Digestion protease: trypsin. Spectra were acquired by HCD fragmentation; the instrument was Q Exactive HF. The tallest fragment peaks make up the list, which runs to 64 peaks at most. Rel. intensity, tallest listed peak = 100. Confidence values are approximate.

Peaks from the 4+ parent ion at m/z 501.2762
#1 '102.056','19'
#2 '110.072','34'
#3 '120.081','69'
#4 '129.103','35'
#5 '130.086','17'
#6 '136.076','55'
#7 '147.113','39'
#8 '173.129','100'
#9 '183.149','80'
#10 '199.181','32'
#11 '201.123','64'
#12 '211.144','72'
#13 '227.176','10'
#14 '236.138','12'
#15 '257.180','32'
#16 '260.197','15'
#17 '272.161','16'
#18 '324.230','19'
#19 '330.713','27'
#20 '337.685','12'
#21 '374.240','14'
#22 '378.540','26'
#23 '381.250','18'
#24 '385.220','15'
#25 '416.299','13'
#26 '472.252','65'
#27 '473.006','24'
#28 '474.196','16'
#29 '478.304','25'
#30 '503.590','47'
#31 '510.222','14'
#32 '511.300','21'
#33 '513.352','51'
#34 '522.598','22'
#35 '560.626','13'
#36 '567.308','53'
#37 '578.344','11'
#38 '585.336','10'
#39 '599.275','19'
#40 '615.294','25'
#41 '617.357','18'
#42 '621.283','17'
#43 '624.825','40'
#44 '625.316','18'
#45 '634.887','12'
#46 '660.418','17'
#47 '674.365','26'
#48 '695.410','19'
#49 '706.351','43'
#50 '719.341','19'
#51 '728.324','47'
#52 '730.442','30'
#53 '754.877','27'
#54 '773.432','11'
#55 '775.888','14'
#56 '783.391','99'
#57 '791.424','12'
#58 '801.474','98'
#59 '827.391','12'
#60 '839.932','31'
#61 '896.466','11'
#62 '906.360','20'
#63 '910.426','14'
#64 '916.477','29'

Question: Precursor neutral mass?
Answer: 2001.076 Da, which is the difference m/z − 1.00728 multiplied by 4.

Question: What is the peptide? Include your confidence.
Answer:
1. LPLLGPYDSRDDFPLRK (prob. 0.99)

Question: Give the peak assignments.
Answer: y1+ (147.113); y3+ (416.299); y4+ (513.352); y4++ (257.180); y5+ (660.418); y5++ (330.713); y9++ (567.308); y9+++ (378.540); y10++ (624.825); y11++ (706.351); y12++ (754.877); y12+++ (503.590); y13++ (783.391); y13+++ (522.598); y14++ (839.932); y15++ (896.466); y16++++ (473.006); b2+ (211.144); b3+ (324.230); y1-H2O+ (129.103); y1-NH3+ (130.086); a2+ (183.149); LL-CO internal (199.181); LL internal (227.176); PLLG internal (381.250); DSRD internal (474.196); PLLGP internal (478.304); Imm-F (120.081); Imm-Y (136.076)